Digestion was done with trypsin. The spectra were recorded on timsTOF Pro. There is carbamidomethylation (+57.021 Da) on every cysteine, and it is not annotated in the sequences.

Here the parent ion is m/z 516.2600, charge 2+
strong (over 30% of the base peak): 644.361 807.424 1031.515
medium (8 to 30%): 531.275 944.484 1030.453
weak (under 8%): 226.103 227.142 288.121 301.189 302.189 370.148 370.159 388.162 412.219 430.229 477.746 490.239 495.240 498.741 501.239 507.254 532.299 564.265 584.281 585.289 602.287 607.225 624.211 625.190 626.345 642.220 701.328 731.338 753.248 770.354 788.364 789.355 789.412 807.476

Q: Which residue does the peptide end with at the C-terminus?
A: K = lysine.

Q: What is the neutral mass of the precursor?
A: 1030.505 Da, i.e. (m/z − 1.00728) × 2.

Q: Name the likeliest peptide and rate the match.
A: SHYITEGPK (99%)

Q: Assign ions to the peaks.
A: 227.142 y2-NH3, 288.121 internal TEG, 301.189 y3, 370.148 b3-H2O, 388.162 b3, 412.219 y4-H2O, 430.229 y4, 501.239 b4, 507.254 p-H2O^2, 531.275 y5, 584.281 b5-H2O, 602.287 b5, 626.345 y6-H2O, 644.361 y6, 731.338 b6, 770.354 b7-H2O, 788.364 b7, 789.412 y7-H2O, 807.424 y7, 944.484 y8, 1031.515 p

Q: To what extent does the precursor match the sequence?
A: Compared with the calculated m/z (516.2615), the error amounts to -2.8 ppm.

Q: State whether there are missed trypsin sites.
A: Missed sites: 0.